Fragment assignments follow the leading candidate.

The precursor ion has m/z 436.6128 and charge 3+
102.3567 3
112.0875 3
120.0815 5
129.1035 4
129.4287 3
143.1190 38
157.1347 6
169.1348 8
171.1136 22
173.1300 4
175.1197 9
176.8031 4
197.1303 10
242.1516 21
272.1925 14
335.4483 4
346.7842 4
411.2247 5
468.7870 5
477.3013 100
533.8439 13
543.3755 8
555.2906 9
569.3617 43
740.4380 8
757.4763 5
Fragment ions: y1 at 175.12, y4 at 543.38, y4^2 at 272.19, y6 at 757.48, y8^2 at 477.30, y9^2 at 533.84, y10^2 at 569.36, b2 at 171.11, b3 at 242.15, y8-NH3^2 at 468.79, a2 at 143.12, int. PV-CO at 169.13, int. PV at 197.13, int. PVVD at 411.22, Imm-R-NH3 at 112.09
Peptide matches:
1. GLALPVVDLRVR (0.99)
Modifications: none
Elemental formula: C59H106N18O15
Monoisotopic mass: 1306.8085 Da
Precursor mass error: +6.2 ppm
Intensity explained: 85%
Cleavages seen: 6 of 11
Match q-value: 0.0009
Protein match: CheW-like domain protein (DEACI_0243, A0A8S0X154)
Species: Acididesulfobacillus acetoxydans
Measured neutral mass: 1306.817 Da

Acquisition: The sample was sourced from Acididesulfobacillus acetoxydans. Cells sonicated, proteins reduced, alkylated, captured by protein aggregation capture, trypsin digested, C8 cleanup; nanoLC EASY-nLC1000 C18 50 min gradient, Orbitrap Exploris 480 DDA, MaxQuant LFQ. Experimental condition: strain: DSM 29876; material: cells; medium: anoxic basal medium with glycerol and yeast extract; time: mid-exponential phase; treatment: sulfate as electron acceptor (20 mM sulfate). The digestion used trypsin. Instrument used: Orbitrap Exploris 480. Fragmentation used: HCD.